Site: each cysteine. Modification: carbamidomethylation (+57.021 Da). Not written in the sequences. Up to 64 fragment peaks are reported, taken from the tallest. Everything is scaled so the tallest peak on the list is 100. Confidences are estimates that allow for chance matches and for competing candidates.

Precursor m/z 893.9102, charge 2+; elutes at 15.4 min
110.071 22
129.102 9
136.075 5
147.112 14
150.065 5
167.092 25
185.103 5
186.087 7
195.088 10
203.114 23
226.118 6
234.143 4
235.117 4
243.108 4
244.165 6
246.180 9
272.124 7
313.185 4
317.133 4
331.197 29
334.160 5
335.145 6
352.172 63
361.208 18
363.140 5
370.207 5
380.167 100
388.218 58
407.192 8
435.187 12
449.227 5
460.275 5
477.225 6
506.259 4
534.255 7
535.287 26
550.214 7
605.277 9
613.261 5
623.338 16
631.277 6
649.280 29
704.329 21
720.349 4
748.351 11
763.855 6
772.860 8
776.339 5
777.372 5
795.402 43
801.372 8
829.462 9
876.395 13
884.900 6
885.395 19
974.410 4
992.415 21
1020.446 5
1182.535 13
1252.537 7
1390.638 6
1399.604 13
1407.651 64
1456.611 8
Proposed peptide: GQGHPQGNSEPYFGPSK
P(correct): 0.99
Competing matches: -
Modifications: none; Cleavages seen: 12 of 16; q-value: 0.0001; Neutral mass: 1785.806 Da; Stretches of unproven order: G1-Q2, G7-N8, S9-E10, P11-Y12
Annotation: y1 at 147.112, y2 at 234.143, y3 at 331.197, y4 at 388.218, y5 at 535.287, y7 at 795.402, y11 at 1182.535, y13 at 1407.651, y13++ at 704.329, y14++ at 772.860, y15++ at 801.372, b2 at 186.087, b3 at 243.108, b4 at 380.167, b5 at 477.225, b6 at 605.277, b8 at 776.339, b10 at 992.415, b12 at 1252.537, b13 at 1399.604, b14 at 1456.611, y1-H2O at 129.102, y3-H2O at 313.185, y4-H2O at 370.207, y13-NH3 at 1390.638, y14-H2O++ at 763.855, b4-NH3 at 363.140, b10-H2O at 974.410, a4 at 352.172, a5 at 449.227, a8 at 748.351, precursor-H2O++ at 884.900, precursor-NH3++ at 885.395, internal GH-CO at 167.092, internal GH at 195.088, internal PQ at 226.118, internal HP at 235.117, internal PQGNSE at 613.261, H immonium at 110.071, Y immonium at 136.075

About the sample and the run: This one is from Arabidopsis thaliana. Sample conditions: material: anthers; time: flower stage 12-15; genotype: QQS overexpression (35S:QQS-Flag); extract: anti-FLAG immunoprecipitation. Digestion was done with trypsin. Recorded with HCD fragmentation (instrument: LTQ).